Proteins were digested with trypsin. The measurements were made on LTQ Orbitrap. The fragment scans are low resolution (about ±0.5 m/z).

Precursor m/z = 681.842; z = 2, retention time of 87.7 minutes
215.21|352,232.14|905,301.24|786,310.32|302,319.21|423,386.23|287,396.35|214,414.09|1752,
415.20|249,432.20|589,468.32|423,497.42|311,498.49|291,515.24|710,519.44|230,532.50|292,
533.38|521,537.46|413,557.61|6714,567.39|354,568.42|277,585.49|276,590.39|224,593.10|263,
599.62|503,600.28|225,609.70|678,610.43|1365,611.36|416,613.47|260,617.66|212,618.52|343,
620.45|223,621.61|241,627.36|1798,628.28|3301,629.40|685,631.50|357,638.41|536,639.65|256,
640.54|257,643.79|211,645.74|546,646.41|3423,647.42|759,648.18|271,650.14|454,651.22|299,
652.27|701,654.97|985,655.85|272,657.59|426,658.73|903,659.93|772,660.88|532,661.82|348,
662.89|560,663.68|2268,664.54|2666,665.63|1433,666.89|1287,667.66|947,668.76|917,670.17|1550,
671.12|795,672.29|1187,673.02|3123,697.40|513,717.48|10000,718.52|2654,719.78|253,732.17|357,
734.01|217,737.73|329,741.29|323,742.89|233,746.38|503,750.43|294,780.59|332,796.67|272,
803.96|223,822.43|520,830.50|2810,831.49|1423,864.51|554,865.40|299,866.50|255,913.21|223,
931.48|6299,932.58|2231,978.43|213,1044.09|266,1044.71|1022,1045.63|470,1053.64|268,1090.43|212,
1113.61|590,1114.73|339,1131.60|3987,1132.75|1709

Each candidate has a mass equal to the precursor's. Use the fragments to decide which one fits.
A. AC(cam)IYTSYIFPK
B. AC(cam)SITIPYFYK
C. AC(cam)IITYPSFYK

The answer is AC(cam)SITIPYFYK, option B. The b and y ion matches total 5 for A, 14 for B and 6 for C.

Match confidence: 99%
Annotation: 310.32 = y2 | 620.45 = y4 | 717.48 = y5 | 830.50 = y6 | 931.48 = y7 | 1044.71 = y8 | 1131.60 = y9 | 232.14 = b2 | 319.21 = b3 | 432.20 = b4 | 533.38 = b5 | 646.41 = b6 | 1053.64 = b9 | 1113.61 = y9-H2O | 557.61 = y9-H2O++ | 301.24 = b3-H2O | 414.09 = b4-H2O | 515.24 = b5-H2O | 628.28 = b6-H2O | 673.02 = p-H2O++ | 415.20 = b4-H2O 13C | 629.40 = b6-H2O 13C | 647.42 = b6 13C | 718.52 = y5 13C | 831.49 = y6 13C | 932.58 = y7 13C | 1045.63 = y8 13C | 1132.75 = y9 13C